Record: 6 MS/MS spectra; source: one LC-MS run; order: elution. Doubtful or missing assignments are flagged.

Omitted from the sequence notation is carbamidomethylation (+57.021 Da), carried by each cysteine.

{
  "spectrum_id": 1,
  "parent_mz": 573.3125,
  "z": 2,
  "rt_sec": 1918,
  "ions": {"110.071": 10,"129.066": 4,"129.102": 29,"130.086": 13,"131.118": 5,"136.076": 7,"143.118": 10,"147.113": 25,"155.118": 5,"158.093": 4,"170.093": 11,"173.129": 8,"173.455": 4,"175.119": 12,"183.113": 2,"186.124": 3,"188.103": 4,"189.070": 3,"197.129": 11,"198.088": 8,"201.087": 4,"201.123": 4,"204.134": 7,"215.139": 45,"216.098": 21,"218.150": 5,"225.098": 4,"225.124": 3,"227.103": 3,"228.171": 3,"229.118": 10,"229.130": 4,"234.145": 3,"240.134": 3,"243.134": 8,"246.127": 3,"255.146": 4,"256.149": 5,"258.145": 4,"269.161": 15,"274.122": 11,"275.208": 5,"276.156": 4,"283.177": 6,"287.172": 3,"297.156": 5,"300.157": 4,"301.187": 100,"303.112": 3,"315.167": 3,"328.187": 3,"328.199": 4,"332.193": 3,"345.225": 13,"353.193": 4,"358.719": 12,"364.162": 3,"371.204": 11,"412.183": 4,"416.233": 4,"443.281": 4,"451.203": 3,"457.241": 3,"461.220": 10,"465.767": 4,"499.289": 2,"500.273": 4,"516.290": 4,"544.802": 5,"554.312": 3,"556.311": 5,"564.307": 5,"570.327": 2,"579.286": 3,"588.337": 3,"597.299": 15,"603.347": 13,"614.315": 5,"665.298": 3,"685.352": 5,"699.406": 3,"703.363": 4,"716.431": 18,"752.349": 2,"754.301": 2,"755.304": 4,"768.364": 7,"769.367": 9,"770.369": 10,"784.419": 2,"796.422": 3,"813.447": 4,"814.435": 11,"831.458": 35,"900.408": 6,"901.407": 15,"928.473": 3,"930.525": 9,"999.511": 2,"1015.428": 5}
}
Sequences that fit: {"GGTVDIKE(+14.02)NAK": "low", "GGTVDIK(+14.02)ENAK": "low"}
The doubt is over which residue is modified.
Protein match: Autotransporter beta-domain protein (HMPREF0397_1283, D5RDJ8)
Assignments, taking the likeliest candidate:
147.11  y1
218.15  y2
332.19  y3
603.35  y5
716.43  y6
358.72  y6²⁺
831.46  y7
416.23  y7²⁺
930.53  y8
465.77  y8²⁺
516.29  y9²⁺
544.80  y10²⁺
216.10  b3
315.17  b4
814.44  b8
928.47  b9
999.51  b10
129.10  y1-H2O
130.09  y1-NH3
201.12  y2-NH3
457.24  y4-H2O
699.41  y6-NH3
813.45  y7-H2O
198.09  b3-H2O
297.16  b4-H2O
412.18  b5-H2O
796.42  b8-H2O
188.10  a3
287.17  a4
564.31  precursor-H2O²⁺
240.13  int. GTV-H2O
258.15  int. GTV
328.19  int. VDI
499.29  int. IKE(+14.02)N
500.27  int. DIKE(+14.02)

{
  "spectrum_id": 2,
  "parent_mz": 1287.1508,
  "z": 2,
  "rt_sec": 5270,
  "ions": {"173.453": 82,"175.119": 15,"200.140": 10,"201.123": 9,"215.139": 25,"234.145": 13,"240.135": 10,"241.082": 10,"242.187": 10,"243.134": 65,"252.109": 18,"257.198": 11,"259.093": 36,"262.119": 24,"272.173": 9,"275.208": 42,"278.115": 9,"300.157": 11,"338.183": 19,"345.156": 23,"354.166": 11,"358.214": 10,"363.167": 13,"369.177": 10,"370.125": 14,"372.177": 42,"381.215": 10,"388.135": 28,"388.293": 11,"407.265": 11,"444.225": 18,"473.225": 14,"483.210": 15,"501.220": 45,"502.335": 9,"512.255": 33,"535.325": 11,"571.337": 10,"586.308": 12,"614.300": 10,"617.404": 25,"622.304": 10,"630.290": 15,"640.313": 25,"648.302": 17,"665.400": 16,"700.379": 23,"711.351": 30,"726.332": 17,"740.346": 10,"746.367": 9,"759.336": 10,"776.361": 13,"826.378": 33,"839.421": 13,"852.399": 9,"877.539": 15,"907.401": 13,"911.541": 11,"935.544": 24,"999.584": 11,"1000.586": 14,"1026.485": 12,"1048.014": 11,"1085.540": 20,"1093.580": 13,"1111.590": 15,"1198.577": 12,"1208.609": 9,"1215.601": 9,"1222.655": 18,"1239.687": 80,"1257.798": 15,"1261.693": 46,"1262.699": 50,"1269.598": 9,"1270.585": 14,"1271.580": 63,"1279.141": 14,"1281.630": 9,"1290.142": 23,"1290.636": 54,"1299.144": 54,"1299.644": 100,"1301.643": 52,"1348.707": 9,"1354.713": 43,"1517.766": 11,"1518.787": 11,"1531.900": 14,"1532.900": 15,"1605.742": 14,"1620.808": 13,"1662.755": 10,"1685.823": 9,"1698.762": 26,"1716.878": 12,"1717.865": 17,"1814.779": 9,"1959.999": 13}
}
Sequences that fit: {"IEEELGSVAQYN(+0.98)GRDVFYNIKK": "very high"}
Formula: C115H177N29O38
Calculated monoisotopic mass: 2572.2809 Da
Error: +2.4 ppm
Backbone bonds with an ion: 13 of 21
Protein match: Enolase (eno, Q8RI55)
Stretches of unproven order: I1-E2, G6-V8, A9-Q10, G13-D15, V16-F17
Assignments:
275.21  y2
388.29  y3
502.34  y4
665.40  y5
911.54  y7
1239.69  y10
1354.71  y11
1517.77  y12
1716.88  y14
1960.00  y17
243.13  b2
372.18  b3
501.22  b4
614.30  b5
1662.76  b15
257.20  y2-H2O
1222.66  y10-NH3
354.17  b3-H2O
483.21  b4-H2O
740.35  b7-H2O
839.42  b8-H2O
215.14  a2
473.23  a4
586.31  a5
300.16  int. ELG
363.17  int. AQY
370.13  int. EEE-H2O
388.14  int. EEE

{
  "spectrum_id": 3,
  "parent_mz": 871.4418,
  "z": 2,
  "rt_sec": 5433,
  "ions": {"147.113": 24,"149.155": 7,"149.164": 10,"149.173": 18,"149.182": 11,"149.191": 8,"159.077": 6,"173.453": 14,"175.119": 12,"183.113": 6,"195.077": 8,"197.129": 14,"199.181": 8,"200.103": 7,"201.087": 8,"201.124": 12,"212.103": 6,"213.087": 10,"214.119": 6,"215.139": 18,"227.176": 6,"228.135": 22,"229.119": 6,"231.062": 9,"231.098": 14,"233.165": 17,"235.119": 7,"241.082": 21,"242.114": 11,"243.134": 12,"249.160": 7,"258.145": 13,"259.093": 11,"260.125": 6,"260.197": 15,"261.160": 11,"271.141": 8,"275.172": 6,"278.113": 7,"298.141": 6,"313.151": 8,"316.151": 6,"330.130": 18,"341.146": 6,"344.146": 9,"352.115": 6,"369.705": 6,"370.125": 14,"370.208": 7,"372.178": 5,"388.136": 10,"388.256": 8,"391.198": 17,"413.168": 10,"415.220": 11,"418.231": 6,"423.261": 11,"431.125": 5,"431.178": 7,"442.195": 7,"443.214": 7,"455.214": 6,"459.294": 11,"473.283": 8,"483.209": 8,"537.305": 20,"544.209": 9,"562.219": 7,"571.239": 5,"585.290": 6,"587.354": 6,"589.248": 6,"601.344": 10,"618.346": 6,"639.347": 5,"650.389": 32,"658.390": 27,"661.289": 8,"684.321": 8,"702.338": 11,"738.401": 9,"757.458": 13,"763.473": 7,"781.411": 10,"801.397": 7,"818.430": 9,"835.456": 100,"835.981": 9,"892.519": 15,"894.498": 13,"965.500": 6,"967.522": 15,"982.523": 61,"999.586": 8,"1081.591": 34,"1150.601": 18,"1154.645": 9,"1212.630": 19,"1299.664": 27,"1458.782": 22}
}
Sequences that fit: {"VN(+0.98)DLSMVFPHQANLR": "moderate"}
Assignments:
175.12  y1
473.28  y4
601.34  y5
738.40  y6
835.46  y7
418.23  y7²⁺
982.52  y8
1081.59  y9
1212.63  y10
1299.66  y11
330.13  b3
443.21  b4
661.29  b6
818.43  y7-NH3
965.50  y8-NH3
415.22  a4
298.14  int. DLS-H2O
316.15  int. DLS
344.15  int. N(+0.98)DL
431.18  int. N(+0.98)DLS

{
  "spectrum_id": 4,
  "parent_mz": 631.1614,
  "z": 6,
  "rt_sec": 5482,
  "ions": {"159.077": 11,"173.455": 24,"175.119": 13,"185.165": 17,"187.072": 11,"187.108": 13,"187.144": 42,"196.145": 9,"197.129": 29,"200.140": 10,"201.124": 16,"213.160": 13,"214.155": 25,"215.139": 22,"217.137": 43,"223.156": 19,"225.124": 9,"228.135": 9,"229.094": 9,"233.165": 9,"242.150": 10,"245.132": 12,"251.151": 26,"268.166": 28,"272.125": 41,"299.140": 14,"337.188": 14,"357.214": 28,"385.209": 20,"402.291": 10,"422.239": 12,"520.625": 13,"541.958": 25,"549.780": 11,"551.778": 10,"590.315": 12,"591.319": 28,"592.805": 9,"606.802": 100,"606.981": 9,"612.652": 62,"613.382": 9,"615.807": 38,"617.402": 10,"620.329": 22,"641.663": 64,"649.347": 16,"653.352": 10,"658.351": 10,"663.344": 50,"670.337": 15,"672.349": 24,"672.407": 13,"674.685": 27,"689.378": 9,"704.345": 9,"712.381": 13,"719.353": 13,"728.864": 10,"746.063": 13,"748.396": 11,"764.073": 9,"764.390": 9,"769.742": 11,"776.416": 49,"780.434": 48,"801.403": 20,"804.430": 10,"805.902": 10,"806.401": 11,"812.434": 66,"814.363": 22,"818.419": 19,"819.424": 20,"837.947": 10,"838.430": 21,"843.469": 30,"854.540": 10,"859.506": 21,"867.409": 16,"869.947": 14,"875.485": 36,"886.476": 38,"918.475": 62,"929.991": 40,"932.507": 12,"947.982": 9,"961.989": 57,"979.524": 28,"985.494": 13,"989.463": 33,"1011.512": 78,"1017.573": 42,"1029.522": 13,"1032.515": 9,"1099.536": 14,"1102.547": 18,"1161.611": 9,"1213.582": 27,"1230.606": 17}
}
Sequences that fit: {"QLGMTRPAFGGNLMATIVSPDHRPQMATVRPGVM(+15.99)K as its M+1 isotope": "low", "QLGMTRPAFGGNLMATIVSPDHRPQM(+15.99)ATVRPGVMK as its M+1 isotope": "low"}
The doubt is over which residue is modified.
Protein match: Electron transfer flavoprotein FAD-binding domain protein (etfA, D5RDU7)
Assignments, taking the likeliest candidate:
812.43  y14²⁺
541.96  y14³⁺
869.95  y15²⁺
918.48  y16²⁺
612.65  y16³⁺
961.99  y17²⁺
641.66  y17³⁺
674.69  y18³⁺
712.38  y19³⁺
746.06  y20³⁺
769.74  y21³⁺
242.15  b2
1230.61  b12
615.81  b12²⁺
672.35  b13²⁺
929.99  b18²⁺
886.48  y8-NH3
780.43  y14-CH4SO²⁺
837.95  y15-CH4SO²⁺
225.12  b2-NH3
670.34  b6-NH3
838.43  b8-NH3
985.49  b9-NH3
1099.54  b11-NH3
549.78  b11-H2O²⁺
1213.58  b12-NH3
606.80  b12-H2O²⁺
663.34  b13-H2O²⁺
728.86  b14-H2O²⁺
764.39  b15-H2O²⁺
214.16  a2
620.33  precursor-CH4SO⁶⁺
185.17  int. IV-CO
187.11  int. VS
187.14  int. TI-CO
197.13  int. TI-H2O
200.14  int. NL-CO
201.12  int. TV
213.16  int. IV
215.14  int. TI
217.14  int. LM-CO
228.14  int. NL
229.09  int. GGN
245.13  int. LM

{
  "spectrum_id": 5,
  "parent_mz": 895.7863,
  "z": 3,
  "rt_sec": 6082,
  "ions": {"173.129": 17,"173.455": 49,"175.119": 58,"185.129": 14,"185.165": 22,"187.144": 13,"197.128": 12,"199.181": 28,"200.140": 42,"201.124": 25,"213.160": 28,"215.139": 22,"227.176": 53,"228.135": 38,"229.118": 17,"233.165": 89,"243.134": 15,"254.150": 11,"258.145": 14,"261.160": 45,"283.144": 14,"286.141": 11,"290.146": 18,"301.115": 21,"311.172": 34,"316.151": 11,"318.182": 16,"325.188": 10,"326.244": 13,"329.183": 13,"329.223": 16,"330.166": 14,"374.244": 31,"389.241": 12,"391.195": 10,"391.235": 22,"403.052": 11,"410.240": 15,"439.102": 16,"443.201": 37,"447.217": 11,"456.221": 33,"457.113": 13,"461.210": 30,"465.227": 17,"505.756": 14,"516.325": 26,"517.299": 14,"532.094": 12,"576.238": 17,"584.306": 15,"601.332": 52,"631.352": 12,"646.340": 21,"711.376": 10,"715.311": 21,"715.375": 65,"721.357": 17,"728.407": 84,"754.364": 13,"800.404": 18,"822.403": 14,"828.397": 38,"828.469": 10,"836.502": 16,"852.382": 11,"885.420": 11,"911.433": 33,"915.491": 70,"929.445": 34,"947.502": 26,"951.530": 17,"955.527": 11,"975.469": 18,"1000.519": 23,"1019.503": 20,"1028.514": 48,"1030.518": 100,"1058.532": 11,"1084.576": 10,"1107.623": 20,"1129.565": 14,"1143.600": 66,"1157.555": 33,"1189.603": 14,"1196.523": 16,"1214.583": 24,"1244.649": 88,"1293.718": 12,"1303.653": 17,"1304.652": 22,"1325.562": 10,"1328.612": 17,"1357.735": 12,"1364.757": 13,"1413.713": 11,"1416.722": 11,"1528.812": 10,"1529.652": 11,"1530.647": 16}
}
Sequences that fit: {"NRGN(+0.98)GGGTLTVEGNLTIDSINPLTDR": "high", "N(+0.98)RGNGGGTLTVEGNLTIDSINPLTDR": "very low"}
The doubt is over which residue is modified.
Formula: C110H185N35O43
Calculated monoisotopic mass: 2684.3366 Da
Error: +0.2 ppm
Backbone bonds with an ion: 17 of 25
Protein match: Autotransporter beta-domain protein (HMPREF0397_1283, D5RDJ8)
Stretches of unproven order: N1-N4, G5-T8, S19-I20, P22-L23
Assignments, taking the likeliest candidate:
175.12  y1
290.15  y2
391.20  y3
601.33  y5
715.38  y6
915.49  y8
1030.52  y9
1143.60  y10
1244.65  y11
1357.74  y12
1528.81  y14
443.20  b4
715.31  b8
828.40  b9
929.45  b10
465.23  b10²⁺
1028.51  b11
1157.56  b12
1214.58  b13
1328.61  b14
721.36  b15²⁺
584.31  y5-NH3
911.43  b10-H2O
456.22  b10-H2O²⁺
505.76  b11-H2O²⁺
1189.60  b24-H2O²⁺
800.40  a9
1000.52  a11
1129.57  a12
286.14  int. VEG
301.12  int. EGN
311.17  int. NLT-H2O
316.15  int. IDS
325.19  int. INP
329.18  int. NLT
330.17  int. TVE

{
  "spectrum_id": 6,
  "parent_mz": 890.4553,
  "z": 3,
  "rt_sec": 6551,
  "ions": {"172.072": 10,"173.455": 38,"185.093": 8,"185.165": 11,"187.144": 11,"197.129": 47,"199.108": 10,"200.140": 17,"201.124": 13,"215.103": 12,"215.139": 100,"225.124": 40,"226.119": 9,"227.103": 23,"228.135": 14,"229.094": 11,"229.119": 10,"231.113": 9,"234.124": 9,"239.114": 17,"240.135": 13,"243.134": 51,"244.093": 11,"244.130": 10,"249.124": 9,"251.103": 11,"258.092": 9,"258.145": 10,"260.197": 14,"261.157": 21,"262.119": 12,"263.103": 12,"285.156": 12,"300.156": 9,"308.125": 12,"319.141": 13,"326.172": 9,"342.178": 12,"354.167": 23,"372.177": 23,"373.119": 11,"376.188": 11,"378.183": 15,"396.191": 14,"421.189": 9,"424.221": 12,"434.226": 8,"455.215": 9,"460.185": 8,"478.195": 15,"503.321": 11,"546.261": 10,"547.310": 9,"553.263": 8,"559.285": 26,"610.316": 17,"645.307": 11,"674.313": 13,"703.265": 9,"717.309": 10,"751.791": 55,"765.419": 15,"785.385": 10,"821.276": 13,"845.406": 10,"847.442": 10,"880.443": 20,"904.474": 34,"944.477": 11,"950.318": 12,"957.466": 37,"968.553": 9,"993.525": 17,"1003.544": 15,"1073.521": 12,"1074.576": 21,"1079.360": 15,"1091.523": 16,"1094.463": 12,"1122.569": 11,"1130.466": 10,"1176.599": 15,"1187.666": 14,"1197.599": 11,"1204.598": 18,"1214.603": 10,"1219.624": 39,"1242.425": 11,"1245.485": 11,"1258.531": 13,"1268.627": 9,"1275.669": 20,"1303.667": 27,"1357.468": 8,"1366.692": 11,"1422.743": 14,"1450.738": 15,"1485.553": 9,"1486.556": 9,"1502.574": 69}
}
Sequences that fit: {"GN(+0.98)YSVGLRDQLVFPEIDFDKVEK": "high", "GNYSVGLRDQ(+0.98)LVFPEIDFDKVEK": "very low"}
The doubt is over which residue is modified.
Formula: C121H185N29O39
Calculated monoisotopic mass: 2668.3384 Da
Error: +2.1 ppm
Backbone bonds with an ion: 11 of 22
Protein match: Large ribosomal subunit protein uL5 (rplE, Q8RIG8)
Stretches of unproven order: G1-V5, G6-Q10, F18-D19, K20-V21, E22-K23
Assignments, taking the likeliest candidate:
503.32  y4
765.42  y6
880.44  y7
993.53  y8
1122.57  y9
1219.62  y10
610.32  y10²⁺
1366.69  y11
1074.58  y18²⁺
1091.52  b10
546.26  b10²⁺
1204.60  b11
1303.67  b12
1450.74  b13
1197.60  b21²⁺
258.15  y2-H2O
674.31  b7-H2O
308.13  a3
1176.60  a11
1275.67  a12
1422.74  a13

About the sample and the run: In terms of species, the sample is from Fusobacterium nucleatum subsp. nucleatum ATCC 23726. Experimental condition: strain: ATCC 23726; material: cells; genome: NZ_CP028109.1. Digest: trypsin. The instrument was Orbitrap Fusion, and the fragmentation method was HCD.